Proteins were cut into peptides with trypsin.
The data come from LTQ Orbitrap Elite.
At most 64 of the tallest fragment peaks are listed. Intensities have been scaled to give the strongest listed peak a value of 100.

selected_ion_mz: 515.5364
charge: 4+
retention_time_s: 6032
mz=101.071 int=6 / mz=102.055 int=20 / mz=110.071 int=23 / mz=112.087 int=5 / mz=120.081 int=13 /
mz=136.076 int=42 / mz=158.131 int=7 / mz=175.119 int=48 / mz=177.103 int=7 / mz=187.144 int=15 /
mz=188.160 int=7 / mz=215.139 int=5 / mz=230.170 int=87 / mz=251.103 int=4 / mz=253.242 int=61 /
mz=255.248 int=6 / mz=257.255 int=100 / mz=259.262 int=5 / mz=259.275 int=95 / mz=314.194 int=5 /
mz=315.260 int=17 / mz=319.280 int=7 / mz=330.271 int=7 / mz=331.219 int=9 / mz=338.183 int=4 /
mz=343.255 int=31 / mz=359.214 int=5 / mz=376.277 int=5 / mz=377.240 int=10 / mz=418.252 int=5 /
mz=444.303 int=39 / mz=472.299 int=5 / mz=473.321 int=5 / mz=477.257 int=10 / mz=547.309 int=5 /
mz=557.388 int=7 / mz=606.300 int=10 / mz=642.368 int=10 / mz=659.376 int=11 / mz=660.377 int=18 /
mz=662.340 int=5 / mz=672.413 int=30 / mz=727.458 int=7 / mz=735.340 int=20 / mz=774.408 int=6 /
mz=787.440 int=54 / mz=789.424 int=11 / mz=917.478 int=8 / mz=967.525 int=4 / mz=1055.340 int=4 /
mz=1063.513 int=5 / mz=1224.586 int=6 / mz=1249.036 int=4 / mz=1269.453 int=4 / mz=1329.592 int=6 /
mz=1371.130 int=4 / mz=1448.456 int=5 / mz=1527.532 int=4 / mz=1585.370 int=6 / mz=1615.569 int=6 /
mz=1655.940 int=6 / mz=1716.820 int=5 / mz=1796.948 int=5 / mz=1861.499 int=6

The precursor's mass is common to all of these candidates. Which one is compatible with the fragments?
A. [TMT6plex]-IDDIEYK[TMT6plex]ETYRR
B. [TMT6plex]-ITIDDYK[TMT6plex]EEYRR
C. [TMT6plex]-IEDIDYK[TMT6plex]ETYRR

The peptide is [TMT6plex]-ITIDDYK[TMT6plex]EEYRR (B). b and y ions that find a matching peak: 3 for A, 7 for B and 4 for C.

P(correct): 99%
Ion assignments: [(230.170, "intact tag"), (787.440, "b5"), (175.119, "y1"), (136.076, "imm. Y"), (444.303, "b2"), (343.255, "b1"), (672.413, "b4"), (735.340, "y5-NH3"), (102.055, "imm. E"), (315.260, "a1"), (606.300, "y4-NH3"), (477.257, "y3-NH3"), (331.219, "y2"), (557.388, "b3"), (314.194, "y2-NH3"), (112.087, "imm. R-NH3")]